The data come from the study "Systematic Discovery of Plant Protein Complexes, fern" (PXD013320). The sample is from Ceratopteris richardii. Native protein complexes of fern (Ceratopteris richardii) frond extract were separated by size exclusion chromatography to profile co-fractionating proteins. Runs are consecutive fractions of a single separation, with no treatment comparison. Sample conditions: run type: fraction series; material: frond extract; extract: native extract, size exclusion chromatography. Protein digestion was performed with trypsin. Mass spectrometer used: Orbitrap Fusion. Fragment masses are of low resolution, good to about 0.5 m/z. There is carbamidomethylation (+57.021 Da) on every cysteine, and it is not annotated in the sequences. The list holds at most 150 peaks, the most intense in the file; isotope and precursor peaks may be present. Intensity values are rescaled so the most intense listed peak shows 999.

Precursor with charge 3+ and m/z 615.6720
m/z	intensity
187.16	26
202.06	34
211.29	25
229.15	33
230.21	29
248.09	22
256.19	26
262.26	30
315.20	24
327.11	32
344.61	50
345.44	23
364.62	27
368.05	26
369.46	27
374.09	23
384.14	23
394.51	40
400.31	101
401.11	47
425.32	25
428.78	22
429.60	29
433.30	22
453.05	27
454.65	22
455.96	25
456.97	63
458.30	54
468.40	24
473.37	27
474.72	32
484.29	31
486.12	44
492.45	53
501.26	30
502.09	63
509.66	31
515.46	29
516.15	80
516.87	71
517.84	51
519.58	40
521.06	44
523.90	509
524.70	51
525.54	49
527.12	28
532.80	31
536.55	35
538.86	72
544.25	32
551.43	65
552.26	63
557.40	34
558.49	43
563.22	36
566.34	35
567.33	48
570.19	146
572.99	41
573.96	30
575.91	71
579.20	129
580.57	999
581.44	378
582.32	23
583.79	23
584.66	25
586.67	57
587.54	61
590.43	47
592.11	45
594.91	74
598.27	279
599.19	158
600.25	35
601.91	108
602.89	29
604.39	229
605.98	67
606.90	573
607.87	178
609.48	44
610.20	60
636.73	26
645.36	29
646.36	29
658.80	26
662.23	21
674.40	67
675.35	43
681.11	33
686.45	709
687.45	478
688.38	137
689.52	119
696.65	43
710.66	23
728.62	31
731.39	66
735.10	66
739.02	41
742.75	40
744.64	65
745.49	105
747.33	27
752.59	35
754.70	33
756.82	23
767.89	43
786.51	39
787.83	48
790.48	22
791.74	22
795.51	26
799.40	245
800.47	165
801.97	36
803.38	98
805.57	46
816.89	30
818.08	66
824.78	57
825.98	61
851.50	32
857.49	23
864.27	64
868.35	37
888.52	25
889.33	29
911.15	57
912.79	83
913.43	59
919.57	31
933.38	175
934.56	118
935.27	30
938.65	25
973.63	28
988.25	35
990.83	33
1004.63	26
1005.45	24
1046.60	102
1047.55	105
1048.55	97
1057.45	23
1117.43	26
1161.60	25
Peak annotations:
400.31 y7++
523.90 b10++
580.57 b11++
674.40 b6
686.45 y6
745.49 b7
799.40 y7 or b15++
912.79 y8
933.38 b9
934.56 b9 13C
1046.60 b10
Likeliest peptide: WAM(+15.99)LGVAGMLIPDLLTK (prob. 98%)
Modified residues: oxidation on M3
Chemical formula: C85H141N19O22S2
Calculated monoisotopic mass: 1843.9940 Da
Error: +0.1 ppm
Cleavages seen: 5 of 16
Observed mass: 1843.994 Da